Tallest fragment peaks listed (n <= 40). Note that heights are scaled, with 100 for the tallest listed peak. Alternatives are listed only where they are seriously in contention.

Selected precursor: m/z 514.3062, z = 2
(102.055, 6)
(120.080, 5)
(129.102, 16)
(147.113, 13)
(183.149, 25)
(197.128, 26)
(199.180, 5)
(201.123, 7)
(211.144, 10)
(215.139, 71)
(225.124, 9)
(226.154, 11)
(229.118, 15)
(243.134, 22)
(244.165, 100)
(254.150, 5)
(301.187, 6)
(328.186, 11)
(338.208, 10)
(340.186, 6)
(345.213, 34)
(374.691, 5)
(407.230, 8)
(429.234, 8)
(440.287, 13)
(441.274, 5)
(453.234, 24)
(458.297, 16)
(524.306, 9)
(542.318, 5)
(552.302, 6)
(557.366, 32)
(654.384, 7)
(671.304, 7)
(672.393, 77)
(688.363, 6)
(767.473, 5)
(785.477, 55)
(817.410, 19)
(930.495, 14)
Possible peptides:
- ELLDVLTPK 99%
Mods: none
Share of listed intensity explained: 78%
Bonds covered: 7 of 8
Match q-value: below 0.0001
From protein: ATPase AAA-2 domain protein (Amuc_0059, B2ULB6)
Position in protein: 137-145
Organism: Akkermansia muciniphila
Precursor neutral mass: 1026.598 Da
Order not fixed by the main ion series: E1-L2
What each peak is: 147.11 (y1), 244.17 (y2), 345.21 (y3), 458.30 (y4), 557.37 (y5), 672.39 (y6), 785.48 (y7), 243.13 (b2), 129.10 (y1-H2O), 226.15 (y2-H2O), 328.19 (y3-NH3), 440.29 (y4-H2O), 441.27 (y4-NH3), 654.38 (y6-H2O), 767.47 (y7-H2O), 225.12 (b2-H2O), 338.21 (b3-H2O), 453.23 (b4-H2O), 552.30 (b5-H2O), 102.06 (a1), 215.14 (a2), 201.12 (int LD-CO), 229.12 (int LD), 429.23 (int DVLT)

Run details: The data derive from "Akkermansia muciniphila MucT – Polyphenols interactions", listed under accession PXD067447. The sample comes from Akkermansia muciniphila ATCC BAA-835. Sample conditions: strain: MucT (ATCC BAA-835); material: cells; medium: basal medium; treatment: vehicle control; time: 21 h. For digestion, trypsin was used. Mass spectrometer Orbitrap Exploris 480, fragmentation HCD.